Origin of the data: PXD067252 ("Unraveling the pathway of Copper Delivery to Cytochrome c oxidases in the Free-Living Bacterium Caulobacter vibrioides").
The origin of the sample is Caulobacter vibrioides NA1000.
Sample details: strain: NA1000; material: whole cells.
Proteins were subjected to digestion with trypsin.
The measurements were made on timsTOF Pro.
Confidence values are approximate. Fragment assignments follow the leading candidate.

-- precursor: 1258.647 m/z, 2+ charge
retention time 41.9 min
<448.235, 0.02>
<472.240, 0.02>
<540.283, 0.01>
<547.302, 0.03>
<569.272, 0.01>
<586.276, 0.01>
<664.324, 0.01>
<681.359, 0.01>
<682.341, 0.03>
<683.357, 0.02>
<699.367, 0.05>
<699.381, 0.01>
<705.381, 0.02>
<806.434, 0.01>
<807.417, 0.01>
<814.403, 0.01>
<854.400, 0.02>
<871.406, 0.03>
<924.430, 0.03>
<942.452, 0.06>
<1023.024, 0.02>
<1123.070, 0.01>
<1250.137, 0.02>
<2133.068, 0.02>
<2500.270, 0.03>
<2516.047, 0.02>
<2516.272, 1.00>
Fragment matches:
448.235	y4
547.302	y5 +V
705.381	y7 +SA
806.434	y8 +T
1023.024	y21++
1123.070	y23++ +LS
472.240	b5
586.276	b6 +N
699.367	b7 +I
814.403	b8 +N[+0.9840]
871.406	b9 +G
942.452	b10 +A
681.359	b7-H2O
682.341	b7-NH3
854.400	b9-NH3
924.430	b10-H2O
1250.137	precursor-NH3++
2516.272	precursor
ID: GDVLSNIN[+0.9840]GAPVTSVADVTSAVETAK [0.90]
Modified residues: deamidation on N8; Calculated mass: 2515.2653 Da; Intensity explained: 90%; Protein's organism: Caulobacter vibrioides; Order not fixed by the main ion series: G1-V3, L4-S5, P11-V18, S20-A21, E23-K26